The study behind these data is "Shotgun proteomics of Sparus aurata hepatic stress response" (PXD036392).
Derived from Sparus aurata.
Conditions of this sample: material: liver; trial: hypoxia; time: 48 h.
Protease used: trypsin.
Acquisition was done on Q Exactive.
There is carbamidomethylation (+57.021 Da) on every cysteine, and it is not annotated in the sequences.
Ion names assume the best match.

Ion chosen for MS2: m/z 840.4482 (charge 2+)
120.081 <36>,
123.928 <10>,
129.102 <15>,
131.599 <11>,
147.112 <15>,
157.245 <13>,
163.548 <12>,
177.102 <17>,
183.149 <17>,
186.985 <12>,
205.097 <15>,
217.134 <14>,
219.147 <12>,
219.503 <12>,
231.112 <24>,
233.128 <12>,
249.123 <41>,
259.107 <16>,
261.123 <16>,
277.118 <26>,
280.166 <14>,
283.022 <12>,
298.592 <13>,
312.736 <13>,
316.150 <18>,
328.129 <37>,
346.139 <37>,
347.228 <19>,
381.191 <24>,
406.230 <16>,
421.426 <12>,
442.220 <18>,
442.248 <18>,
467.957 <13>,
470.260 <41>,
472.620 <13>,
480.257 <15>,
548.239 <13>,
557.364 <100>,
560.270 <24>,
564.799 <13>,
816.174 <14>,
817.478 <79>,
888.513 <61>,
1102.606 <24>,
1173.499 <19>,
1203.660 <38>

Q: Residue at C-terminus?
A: That is lysine (K).

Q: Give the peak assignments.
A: 147.112 = y1, 347.228 = y3, 557.364 = y5, 817.478 = y7, 888.513 = y8, 1102.606 = y10, 1203.660 = y11, 277.118 = b2, 129.102 = y1-H2O, 259.107 = b2-H2O, 346.139 = b3-H2O, 560.270 = b5-H2O, 249.123 = a2, 233.128 = int(PY-CO), 261.123 = int(PY), 316.150 = int(TDV), 120.081 = Imm-F

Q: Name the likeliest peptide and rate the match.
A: EFSITDVAPYPISLK - secure

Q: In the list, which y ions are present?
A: y1, y3, y5, y7, y8, y10 and y11.

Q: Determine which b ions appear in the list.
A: b2.

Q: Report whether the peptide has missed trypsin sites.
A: None.